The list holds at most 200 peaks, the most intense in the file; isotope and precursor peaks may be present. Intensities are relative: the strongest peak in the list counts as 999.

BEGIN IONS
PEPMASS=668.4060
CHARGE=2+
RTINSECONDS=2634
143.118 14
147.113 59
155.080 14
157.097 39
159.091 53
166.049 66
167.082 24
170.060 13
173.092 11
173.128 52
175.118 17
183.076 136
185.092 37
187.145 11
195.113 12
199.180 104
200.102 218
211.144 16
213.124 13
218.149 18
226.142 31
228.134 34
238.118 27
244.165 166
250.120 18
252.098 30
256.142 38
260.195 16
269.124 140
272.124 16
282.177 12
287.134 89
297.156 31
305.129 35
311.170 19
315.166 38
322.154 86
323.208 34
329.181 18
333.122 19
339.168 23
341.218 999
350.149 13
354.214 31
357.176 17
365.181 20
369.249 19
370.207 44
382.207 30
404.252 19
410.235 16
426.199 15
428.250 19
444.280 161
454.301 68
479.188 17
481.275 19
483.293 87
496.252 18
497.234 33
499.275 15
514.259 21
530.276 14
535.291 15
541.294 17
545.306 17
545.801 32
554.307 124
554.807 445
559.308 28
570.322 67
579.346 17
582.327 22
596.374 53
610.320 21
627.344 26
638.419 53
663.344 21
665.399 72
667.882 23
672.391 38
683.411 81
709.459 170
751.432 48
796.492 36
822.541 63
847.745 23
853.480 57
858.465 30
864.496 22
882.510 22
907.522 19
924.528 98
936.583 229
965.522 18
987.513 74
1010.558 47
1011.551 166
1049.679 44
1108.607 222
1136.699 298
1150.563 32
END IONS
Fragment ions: y1 = 147.113, b2-17 = 183.076, internal-PP = 195.113, b2 = 200.102, internal-IP = 211.144, internal-IN = 228.134, y2 = 244.165, b3-18 = 269.124, b3 = 287.134, internal-SIN-18 = 297.156, internal-QSI-18 = 311.170, internal-SIN = 315.166, y3-18 = 323.208, internal-QSI = 329.181, y3 = 341.218, internal-IAAL = 369.249, internal-NIAA = 370.207, b4-18 = 382.207, internal-SINI = 428.250, y4 = 454.301, b5-18 = 496.252, b5-17 = 497.234, b5 = 514.259, b6-17 = 610.320, b6 = 627.344, y6 = 638.419, y7 = 709.459, y8 = 822.541, b9-18 = 864.496, b9 = 882.510, y9 = 936.583, y11 = 1136.699
Putative IDs:
* AQSINIAALIPPK 99%
Elemental formula: C61H106N16O17
Theoretical neutral mass: 1334.7922 Da
Mass error: +3.9 ppm
Residues whose order the peaks leave open: A1-Q2, A8-L9

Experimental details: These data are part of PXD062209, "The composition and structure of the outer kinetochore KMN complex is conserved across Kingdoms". The sample was prepared from Arabidopsis thaliana. Arabidopsis cell cultures expressing GSrhino-tagged baits; GSrhino affinity pull-down, on-bead tryptic digestion; LC-MS/MS on Q Exactive; NSAF-based filtering against a control AP-MS dataset. Recorded for this sample: material: cell suspension culture; extract: GSrhino affinity purification, on-bead digest. Digestion of the proteins employed trypsin. The instrument in this experiment was Q Exactive.